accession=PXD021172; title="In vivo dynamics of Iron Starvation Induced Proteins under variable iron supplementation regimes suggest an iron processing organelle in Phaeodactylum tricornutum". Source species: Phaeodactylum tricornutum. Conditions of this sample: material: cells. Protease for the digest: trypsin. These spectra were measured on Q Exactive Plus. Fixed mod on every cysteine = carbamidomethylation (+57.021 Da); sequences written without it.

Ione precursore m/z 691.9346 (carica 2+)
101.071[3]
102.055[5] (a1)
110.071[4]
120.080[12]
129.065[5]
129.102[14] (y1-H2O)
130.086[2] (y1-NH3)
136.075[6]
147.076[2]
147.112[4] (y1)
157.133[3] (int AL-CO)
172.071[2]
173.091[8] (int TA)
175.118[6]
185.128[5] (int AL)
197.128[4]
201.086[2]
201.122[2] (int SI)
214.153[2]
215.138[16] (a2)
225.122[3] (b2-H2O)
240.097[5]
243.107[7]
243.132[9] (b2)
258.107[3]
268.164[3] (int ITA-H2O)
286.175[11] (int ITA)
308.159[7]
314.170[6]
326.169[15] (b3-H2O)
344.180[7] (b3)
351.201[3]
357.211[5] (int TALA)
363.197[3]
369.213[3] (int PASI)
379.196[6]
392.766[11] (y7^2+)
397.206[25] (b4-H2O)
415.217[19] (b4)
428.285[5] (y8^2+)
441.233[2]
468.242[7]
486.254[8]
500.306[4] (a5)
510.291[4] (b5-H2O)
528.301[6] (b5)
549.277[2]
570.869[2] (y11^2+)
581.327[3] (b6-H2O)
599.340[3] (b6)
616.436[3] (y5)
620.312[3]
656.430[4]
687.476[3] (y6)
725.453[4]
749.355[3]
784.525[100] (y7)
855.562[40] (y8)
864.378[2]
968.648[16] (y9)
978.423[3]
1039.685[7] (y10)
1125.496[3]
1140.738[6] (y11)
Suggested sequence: EITALAPASIK(me3)VK
How sure: probable
Modifications: trimethylation on K11 | Precursor error: +0.1 ppm | Explained intensity: 74% | Neutral mass: 1381.855 Da